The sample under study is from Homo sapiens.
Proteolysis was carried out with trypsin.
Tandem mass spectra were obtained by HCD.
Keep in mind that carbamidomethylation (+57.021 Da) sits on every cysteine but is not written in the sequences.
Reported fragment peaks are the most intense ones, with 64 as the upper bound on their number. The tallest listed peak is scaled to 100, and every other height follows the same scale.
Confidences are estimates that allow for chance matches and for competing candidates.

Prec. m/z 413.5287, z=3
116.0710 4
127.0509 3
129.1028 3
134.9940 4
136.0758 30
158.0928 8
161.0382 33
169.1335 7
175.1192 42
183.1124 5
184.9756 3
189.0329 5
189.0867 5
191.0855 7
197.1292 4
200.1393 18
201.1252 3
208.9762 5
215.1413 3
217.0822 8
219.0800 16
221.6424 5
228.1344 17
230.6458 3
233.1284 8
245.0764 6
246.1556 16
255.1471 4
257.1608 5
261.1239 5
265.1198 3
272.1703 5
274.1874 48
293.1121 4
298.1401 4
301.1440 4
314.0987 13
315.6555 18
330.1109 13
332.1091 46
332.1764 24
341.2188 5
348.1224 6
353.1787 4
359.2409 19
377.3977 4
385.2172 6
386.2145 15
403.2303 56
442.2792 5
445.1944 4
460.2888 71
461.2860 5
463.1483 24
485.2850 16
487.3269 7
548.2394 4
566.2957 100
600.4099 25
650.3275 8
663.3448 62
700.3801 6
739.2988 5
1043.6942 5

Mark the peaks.
175.12 -> y1; 274.19 -> y2; 403.23 -> y3; 566.30 -> y4; 663.34 -> y5; 332.18 -> y5^2; 219.08 -> b2; 348.12 -> b3; 463.15 -> b4; 158.09 -> y1-NH3; 257.16 -> y2-NH3; 385.22 -> y3-H2O; 330.11 -> b3-H2O; 191.09 -> a2; 189.09 -> int SE-CO; 217.08 -> int SE; 233.13 -> int PY-CO; 245.08 -> int ED; 261.12 -> int PY; 265.12 -> int YE-CO; 293.11 -> int YE; 314.10 -> int SED-H2O; 332.11 -> int SED; 445.19 -> int SEDL; 136.08 -> immonium Y

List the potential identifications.
#1 MSEDLPYEVR [99%]

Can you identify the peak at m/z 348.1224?
m/z 348.1224 is labelled b3, which refers to the first 3 residues (MSE), charge 1+.

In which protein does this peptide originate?
Aspartoacylase (ASPA, P45381), residues 82 to 91.

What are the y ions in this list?
y1, y2, y3, y4 and y5.

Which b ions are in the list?
b2, b3 and b4.